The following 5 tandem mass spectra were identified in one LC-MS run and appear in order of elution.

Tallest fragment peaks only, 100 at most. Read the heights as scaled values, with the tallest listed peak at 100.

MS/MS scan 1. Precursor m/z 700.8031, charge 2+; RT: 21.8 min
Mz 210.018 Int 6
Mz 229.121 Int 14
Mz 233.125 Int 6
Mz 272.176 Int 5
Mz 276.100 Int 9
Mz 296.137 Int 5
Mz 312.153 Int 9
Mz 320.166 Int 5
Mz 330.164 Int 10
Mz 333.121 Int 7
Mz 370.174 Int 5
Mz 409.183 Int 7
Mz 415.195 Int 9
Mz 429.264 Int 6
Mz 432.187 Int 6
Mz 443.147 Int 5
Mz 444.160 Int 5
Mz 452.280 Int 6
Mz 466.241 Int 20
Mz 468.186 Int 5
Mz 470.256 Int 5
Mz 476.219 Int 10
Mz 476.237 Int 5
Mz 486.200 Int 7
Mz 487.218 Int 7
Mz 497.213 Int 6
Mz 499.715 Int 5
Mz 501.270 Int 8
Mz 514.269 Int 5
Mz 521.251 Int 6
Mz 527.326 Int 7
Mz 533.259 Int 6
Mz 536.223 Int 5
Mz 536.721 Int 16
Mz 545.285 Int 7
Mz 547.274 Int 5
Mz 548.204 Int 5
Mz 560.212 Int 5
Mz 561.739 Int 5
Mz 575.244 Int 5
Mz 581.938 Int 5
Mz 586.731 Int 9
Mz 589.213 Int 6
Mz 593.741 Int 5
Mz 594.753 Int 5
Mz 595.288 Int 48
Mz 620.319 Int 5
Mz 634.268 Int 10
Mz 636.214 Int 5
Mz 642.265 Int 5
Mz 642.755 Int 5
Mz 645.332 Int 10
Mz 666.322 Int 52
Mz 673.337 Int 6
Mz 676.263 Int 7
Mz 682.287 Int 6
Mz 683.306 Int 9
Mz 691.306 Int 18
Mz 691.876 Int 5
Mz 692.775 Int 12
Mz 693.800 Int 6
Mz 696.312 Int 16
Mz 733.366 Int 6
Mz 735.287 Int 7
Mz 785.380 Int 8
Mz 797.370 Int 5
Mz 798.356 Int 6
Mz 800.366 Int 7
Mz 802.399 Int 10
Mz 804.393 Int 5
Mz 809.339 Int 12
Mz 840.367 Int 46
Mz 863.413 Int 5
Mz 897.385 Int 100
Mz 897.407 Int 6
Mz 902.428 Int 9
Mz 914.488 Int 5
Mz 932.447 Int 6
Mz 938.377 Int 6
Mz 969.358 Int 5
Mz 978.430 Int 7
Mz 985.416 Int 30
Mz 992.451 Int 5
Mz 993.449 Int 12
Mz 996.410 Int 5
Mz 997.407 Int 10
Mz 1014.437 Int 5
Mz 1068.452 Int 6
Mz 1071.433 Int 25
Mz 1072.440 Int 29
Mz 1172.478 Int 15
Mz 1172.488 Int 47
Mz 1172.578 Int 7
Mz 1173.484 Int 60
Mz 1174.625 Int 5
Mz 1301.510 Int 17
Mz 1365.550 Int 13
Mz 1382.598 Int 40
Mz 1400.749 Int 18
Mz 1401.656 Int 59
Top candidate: VETC(pam)GC(pam)AEGYAR
Confidence in the match: 0.99
Share of listed intensity explained: 35% | Cleavages seen: 8 of 11 | Protein: Vacuolar protein sorting-associated protein 26C (VPS26C, O14972) | Residues: 216-227 | Organism: Homo sapiens
Marked peaks: y4 466.241; y5 +E 595.288; y6 +A 666.322; y7 +C(pam) 840.367; y8 +G 897.385; y9 +C(pam) 1071.433; y9^2+ 536.223; y10 +T 1172.478; y11 +E 1301.510; b2 +VE 229.121; b3 +T 330.164; b6 +C(pam)GC(pam) 735.287; y11-H2O^2+ 642.265; y11-NH3^2+ 642.755; b3-H2O 312.153; b4-H2O 486.200; internal-TC(pam)G 333.121; y9 iso1 1072.440

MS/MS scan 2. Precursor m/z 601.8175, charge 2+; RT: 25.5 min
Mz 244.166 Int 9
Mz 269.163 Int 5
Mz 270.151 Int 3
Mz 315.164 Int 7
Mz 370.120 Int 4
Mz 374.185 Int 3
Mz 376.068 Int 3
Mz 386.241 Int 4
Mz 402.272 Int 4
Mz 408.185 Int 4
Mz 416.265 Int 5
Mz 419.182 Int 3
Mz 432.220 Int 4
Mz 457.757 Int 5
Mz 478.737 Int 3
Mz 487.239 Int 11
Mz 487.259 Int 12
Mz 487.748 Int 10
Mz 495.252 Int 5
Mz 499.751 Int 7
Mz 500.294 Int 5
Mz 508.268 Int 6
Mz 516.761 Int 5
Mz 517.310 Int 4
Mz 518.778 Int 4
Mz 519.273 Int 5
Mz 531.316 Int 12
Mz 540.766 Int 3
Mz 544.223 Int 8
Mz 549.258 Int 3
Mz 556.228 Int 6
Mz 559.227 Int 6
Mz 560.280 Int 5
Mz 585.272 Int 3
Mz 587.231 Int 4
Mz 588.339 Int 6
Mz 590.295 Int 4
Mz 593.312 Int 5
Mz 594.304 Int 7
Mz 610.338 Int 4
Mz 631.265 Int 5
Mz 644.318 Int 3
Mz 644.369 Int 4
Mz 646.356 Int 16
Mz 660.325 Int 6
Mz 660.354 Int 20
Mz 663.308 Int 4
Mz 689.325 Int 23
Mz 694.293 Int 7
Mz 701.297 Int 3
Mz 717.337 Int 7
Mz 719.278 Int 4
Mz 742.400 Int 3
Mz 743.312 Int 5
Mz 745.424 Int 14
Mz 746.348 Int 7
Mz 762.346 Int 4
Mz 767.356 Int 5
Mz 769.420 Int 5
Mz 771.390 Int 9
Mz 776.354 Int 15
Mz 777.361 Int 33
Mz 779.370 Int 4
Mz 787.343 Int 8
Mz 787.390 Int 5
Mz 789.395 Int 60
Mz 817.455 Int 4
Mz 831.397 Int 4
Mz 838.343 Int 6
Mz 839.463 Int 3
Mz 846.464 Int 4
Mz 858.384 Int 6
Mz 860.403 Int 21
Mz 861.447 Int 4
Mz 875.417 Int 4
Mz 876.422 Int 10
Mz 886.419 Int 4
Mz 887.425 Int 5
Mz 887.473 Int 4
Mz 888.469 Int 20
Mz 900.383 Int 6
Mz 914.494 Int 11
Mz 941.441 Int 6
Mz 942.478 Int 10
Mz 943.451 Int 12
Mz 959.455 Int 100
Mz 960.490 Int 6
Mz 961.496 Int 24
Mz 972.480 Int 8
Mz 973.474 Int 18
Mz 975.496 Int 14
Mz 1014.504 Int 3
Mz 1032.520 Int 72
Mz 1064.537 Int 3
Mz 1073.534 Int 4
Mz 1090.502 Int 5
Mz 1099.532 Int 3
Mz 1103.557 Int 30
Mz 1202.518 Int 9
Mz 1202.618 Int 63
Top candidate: VAGSVEEEGVVK
Confidence in the match: 0.99
Share of listed intensity explained: 33% | Cleavages seen: 9 of 11 | Protein: Isoform 2 of Ribosomal protein S6 kinase alpha-2 (RPS6KA2, Q15349-2) | Residues: 53-64 | Organism: Homo sapiens
Marked peaks: y4 402.272; y5 +E 531.316; y6 +E 660.354; y7 +E 789.395; y8 +V 888.469; y9 +S 975.496; y10 +G 1032.520; y10^2+ 516.761; y11 +A 1103.557; b4 315.164; b9 858.384; y7-H2O 771.390; y10-H2O 1014.504; parent-NH3^2+ 593.312; parent 1202.618

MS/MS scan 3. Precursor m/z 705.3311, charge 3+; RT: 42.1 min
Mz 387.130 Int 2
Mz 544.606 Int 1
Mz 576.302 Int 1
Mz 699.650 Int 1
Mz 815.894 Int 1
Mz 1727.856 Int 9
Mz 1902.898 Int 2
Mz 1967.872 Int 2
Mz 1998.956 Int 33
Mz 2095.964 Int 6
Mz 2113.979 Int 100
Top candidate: DPC(pam)PHQVDC(pam)FLSRPTEK
Confidence in the match: 0.90
Share of listed intensity explained: 94% | Cleavages seen: 5 of 16 | Protein: Gap junction alpha-1 protein (GJA1, P17302) | Residues: 190-206 | Organism: Homo sapiens
Marked peaks: y9^2+ 576.302; y13^2+ 815.894; y14 +P 1727.856; y16 +PC(pam) 1998.956; b3 +DPC(pam) 387.130; b16 1967.872; parent-NH3^3+ 699.650; parent 2113.979

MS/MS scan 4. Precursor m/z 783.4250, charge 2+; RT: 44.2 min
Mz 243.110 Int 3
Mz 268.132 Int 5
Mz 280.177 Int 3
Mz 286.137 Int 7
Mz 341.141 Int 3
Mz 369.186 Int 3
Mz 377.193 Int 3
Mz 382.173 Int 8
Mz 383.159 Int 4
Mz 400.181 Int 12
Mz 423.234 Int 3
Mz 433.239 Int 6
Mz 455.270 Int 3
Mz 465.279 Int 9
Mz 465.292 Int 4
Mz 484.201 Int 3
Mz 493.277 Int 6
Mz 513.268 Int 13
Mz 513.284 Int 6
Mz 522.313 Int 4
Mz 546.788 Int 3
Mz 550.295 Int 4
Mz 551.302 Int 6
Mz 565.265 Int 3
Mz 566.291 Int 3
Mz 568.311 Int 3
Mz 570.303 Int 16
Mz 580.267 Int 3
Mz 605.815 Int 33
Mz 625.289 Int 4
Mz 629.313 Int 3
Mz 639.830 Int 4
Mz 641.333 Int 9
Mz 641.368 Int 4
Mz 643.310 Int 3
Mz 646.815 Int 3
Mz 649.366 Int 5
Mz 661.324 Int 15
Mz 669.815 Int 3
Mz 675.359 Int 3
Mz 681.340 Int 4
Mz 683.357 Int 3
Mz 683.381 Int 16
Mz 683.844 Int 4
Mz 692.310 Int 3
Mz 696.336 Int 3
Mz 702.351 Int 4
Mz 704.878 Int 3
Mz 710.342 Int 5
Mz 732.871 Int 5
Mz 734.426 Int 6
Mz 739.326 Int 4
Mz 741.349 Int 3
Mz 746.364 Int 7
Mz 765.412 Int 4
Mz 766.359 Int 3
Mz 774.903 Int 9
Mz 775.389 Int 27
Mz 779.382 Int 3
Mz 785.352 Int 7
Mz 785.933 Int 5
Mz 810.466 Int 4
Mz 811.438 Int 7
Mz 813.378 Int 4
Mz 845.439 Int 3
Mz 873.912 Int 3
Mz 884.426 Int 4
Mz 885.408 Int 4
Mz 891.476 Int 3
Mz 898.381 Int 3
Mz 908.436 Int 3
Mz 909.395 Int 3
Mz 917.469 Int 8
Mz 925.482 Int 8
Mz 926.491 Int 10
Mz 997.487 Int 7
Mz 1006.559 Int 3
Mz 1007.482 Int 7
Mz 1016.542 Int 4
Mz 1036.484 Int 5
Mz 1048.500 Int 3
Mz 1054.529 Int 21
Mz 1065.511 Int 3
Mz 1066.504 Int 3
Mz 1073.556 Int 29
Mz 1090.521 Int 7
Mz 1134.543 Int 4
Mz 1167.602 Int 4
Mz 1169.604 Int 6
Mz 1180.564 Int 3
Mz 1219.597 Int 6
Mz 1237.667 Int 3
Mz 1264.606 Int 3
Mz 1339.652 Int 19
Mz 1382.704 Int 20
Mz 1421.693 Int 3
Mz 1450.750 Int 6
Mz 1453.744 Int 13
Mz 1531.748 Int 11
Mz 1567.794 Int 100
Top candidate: LIEHGVNTAEDLVR
Confidence in the match: 0.90
Share of listed intensity explained: 20% | Cleavages seen: 5 of 13 | Protein: Cytokine receptor-like factor 3 (CRLF3, Q8IUI8) | Residues: 98-111 | Organism: Homo sapiens
Marked peaks: y8 917.469; y9 +V 1016.542; y10 +G 1073.556; y11^2+ +H 605.815; y12 +E 1339.652; b4 493.277; b5 +G 550.295; b6 +V 649.366; y12-H2O^2+ 661.324; a4 465.279; parent-NH3^2+ 774.903

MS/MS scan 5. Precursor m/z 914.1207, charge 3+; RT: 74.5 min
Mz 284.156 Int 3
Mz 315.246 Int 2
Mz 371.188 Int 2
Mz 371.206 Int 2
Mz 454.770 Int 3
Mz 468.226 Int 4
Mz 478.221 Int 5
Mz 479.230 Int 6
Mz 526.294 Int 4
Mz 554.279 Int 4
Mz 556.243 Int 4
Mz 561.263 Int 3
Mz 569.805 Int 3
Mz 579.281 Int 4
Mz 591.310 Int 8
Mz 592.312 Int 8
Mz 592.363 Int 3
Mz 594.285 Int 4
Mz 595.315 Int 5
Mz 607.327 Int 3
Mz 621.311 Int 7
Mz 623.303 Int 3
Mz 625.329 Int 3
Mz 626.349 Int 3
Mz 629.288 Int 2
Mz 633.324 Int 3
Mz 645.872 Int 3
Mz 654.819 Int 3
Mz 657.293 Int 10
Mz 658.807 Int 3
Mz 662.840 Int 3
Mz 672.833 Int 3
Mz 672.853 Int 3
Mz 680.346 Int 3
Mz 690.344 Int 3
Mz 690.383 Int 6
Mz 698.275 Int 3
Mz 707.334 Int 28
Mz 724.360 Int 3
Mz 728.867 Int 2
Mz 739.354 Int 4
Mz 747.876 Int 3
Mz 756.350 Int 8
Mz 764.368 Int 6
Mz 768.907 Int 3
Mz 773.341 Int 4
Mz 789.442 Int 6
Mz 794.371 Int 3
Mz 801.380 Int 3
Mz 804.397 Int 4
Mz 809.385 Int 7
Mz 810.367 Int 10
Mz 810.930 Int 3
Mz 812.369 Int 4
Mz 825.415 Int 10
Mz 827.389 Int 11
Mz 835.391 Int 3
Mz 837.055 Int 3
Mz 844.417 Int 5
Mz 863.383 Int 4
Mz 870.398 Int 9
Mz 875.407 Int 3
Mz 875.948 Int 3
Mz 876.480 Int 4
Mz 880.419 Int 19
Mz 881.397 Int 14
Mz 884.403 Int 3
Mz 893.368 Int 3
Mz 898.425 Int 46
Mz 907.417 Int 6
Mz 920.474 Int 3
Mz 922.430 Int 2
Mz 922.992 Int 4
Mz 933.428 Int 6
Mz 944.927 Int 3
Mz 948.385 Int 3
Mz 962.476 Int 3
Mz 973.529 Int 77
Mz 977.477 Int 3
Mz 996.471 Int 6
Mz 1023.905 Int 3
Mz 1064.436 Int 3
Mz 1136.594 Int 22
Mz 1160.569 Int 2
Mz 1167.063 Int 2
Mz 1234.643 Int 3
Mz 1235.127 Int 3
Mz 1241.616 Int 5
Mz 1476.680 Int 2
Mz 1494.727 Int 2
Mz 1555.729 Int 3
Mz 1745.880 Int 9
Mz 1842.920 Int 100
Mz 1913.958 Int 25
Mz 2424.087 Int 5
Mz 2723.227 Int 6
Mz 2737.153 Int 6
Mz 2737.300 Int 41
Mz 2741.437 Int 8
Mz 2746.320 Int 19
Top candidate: DASPANTGLAPPPTADQYPSVVLSTDR
Confidence in the match: 0.99
Share of listed intensity explained: 50% | Cleavages seen: 13 of 26 | Protein: Probable E3 ubiquitin-protein ligase HECTD4 (HECTD4, Q9Y4D8) | Residues: 2644-2670 | Organism: Homo sapiens
Marked peaks: y4 478.221; y5 +L 591.310; y6 +V 690.383; y7 +V 789.442; y8 +S 876.480; y9 +P 973.529; y10 +Y 1136.594; y12^2+ +DQ 690.344; y16 1745.880; y17 +P 1842.920; y18 +A 1913.958; b6 556.243; b9 +TGL 827.389; b10 +A 898.425; b16 1476.680; b9-H2O 809.385; b9-NH3 810.367; b10-H2O 880.419; b10-NH3 881.397; b11-H2O 977.477; internal-PPPTAD 579.281

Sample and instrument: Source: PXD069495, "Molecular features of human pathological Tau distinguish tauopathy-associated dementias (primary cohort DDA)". Derived from Homo sapiens. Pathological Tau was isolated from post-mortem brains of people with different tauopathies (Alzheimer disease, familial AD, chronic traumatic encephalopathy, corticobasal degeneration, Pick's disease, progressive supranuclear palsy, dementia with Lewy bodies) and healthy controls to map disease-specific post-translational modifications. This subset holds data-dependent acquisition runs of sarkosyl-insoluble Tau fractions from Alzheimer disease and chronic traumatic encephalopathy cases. The proteins had been digested by trypsin. Tandem mass spectra were obtained on timsTOF Pro.